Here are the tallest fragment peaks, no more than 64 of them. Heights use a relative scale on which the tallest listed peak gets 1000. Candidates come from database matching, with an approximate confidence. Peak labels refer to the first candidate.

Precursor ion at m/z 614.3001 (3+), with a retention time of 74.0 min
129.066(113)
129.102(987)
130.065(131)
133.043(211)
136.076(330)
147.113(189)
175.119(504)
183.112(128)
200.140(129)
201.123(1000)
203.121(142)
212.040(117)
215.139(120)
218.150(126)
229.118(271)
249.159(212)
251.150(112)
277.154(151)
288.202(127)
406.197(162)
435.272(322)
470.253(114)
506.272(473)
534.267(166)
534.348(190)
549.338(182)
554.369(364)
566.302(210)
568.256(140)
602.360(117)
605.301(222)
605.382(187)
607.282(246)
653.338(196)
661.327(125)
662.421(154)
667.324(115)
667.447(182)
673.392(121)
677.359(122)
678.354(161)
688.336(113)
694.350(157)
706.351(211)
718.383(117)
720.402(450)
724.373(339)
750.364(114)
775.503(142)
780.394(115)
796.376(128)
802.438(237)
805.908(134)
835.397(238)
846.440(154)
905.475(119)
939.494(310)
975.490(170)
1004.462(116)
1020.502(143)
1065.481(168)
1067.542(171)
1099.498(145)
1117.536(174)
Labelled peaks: y1 +R = 175.12, y2 +L = 288.20, y3 +F = 435.27, y4 +V = 534.35, y5 +A = 605.38, y6 +D = 720.40, y8 +GQ = 905.48, y9 +D = 1020.50, b2 +YL = 277.15, b3 +E = 406.20, b6 +IC[+57.0215]A = 750.36, a2 = 249.16, Imm-C(cam) = 133.04, Imm-Y = 136.08
Interpretation: YLEIC[+57.0215]AADGQDAVFLR - secure, 99%
Chemical formula: C81H125N21O26S | Share of listed intensity explained: 24% | Bonds covered: 11 of 15 | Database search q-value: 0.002 | Protein's organism: Mus musculus | Residues the ladder does not order: Y1-L2, I4-A6, G9-Q10
Apparently also in the isolation window: KFDLNSPWEAFPAYR, 3+, precursor 614.30. Ions: y4 = 506.27, y5 = 653.34, y6 = 724.37, b9 = 1117.54

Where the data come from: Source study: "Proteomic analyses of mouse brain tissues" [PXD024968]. Source species: Mus musculus. The proteins underwent trypsin digestion. Tandem mass spectra were obtained on Q Exactive HF by means of HCD fragmentation.